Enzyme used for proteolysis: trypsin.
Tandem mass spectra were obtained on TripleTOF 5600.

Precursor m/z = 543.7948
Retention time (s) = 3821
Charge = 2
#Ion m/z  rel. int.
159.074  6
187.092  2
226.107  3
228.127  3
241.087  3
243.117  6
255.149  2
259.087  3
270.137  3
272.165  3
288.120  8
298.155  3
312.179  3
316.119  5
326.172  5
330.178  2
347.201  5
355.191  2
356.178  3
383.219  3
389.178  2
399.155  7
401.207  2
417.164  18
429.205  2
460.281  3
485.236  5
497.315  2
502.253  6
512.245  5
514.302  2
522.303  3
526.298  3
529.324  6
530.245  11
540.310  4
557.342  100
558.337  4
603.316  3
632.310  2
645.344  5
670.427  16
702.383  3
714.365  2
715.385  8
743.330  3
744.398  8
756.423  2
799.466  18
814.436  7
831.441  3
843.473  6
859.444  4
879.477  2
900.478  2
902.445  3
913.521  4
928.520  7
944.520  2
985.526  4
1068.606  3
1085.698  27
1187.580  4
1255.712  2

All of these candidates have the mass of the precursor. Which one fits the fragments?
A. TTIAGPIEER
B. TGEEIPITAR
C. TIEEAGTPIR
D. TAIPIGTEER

TGEEIPITAR, labeled B. Ion matches (b and y): 1 for A, 11 for B, 2 for C and 2 for D.

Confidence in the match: 99%
Peak annotations: b2 159.074; b3 288.120; y3-NH3 330.178; y3 347.201; b4-H2O 399.155; b4 417.164; y4 460.281; a5 502.253; b5-H2O 512.245; b5 530.245; y5-NH3 540.310; y5 557.342; y6 670.427; y7 799.466; y8 928.520; y9 985.526